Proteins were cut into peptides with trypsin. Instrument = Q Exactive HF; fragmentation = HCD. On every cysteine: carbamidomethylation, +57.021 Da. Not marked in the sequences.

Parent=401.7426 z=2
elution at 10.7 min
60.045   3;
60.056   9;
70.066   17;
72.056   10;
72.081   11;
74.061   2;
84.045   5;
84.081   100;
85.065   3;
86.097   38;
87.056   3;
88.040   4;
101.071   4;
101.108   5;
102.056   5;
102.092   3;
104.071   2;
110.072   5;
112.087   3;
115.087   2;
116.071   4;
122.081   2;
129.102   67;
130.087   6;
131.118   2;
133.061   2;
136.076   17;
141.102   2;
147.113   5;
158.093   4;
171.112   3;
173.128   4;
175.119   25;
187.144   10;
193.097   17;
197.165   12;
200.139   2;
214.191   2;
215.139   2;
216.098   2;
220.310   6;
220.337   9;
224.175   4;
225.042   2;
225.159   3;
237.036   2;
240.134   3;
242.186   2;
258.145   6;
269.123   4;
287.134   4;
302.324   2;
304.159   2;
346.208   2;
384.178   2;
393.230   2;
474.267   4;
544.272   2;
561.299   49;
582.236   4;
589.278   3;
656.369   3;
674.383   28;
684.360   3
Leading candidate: KLSGLER
ID confidence: highly likely, 85%
Lower-ranked matches: -
Theoretical neutral mass: 801.4709 Da | Precursor mass error: -0.3 ppm | Bond coverage: 5 of 6
Peak identities: 60.045: imm(S); 84.045: imm(E-H2O); 84.081: imm(K-NH3); 86.097: imm(L/I); 101.108: a1; 102.056: imm(E); 112.087: imm(R-NH3); 158.093: y1-NH3; 175.119: y1; 214.191: a2; 224.175: b2-H2O; 225.159: b2-NH3; 240.134: int LSG-H2O; 242.186: b2; 258.145: int LSG; 287.134: y2-NH3; 304.159: y2; 393.230: precursor-NH3^2; 474.267: y4; 544.272: y5-NH3; 561.299: y5; 656.369: y6-H2O; 674.383: y6